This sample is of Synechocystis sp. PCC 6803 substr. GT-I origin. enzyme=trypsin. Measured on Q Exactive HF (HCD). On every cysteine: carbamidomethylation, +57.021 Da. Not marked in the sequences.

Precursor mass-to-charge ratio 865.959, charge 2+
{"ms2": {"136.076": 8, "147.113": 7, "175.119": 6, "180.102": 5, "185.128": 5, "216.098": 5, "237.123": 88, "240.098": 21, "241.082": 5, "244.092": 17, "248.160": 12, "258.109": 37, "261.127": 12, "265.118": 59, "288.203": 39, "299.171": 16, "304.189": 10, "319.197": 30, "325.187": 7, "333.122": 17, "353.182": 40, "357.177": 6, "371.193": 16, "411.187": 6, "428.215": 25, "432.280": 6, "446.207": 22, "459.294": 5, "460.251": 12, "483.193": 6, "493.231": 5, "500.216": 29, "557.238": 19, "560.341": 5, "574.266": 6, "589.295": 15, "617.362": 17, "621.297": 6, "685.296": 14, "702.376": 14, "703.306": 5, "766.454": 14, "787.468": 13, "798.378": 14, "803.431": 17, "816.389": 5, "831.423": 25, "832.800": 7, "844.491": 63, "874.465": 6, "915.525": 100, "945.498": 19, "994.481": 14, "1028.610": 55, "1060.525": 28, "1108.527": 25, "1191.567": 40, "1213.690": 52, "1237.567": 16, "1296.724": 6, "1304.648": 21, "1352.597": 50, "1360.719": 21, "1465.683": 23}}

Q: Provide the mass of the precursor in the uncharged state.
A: That works out to 1729.903 Da: (m/z − 1.00728) × 2.

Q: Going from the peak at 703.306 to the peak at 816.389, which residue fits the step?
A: A difference of 113.083 is observed; it matches leucine or isoleucine (L/I), residue mass 113.084.

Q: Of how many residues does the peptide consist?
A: The peptide has 17 residues.

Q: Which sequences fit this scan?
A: EQLM[Oxidation]GQIAGGINALATK
Certainty: 99%

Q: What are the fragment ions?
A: 147.113 = y1+; 185.128 = internal IA; 240.098 = b2-H2O+; 241.082 = b2-NH3+; 248.160 = y2+; 258.109 = b2+; 261.127 = internal LM[Oxidation]; 299.171 = internal GQI; 319.197 = y3+; 333.122 = internal M[Oxidation]GQ; 353.182 = b3-H2O+; 371.193 = b3+; 432.280 = y4+; 446.207 = internal QLM[Oxidation]G; 500.216 = b4-H2O+; 557.238 = b5-H2O+; 617.362 = y6+; 685.296 = b6-H2O+; 703.306 = b6+; 787.468 = y8+; 798.378 = b7-H2O+; 816.389 = b7+; 844.491 = y9+; 915.525 = y10+; 1028.610 = y11+; 1213.690 = y13+; 1296.724 = y14-CH4SO+; 1360.719 = y14+
Probable second peptide in the scan: TYIDENYEIEGDLR [z=2] - 175.119 = y1+; 265.118 = b2+; 288.203 = y2+; 460.251 = y4+; 493.231 = b4+; 589.295 = y5+; 702.376 = y6+; 831.423 = y7+; 994.481 = y8+; 1108.527 = y9+; 1237.567 = y10+; 1352.597 = y11+; 1465.683 = y12+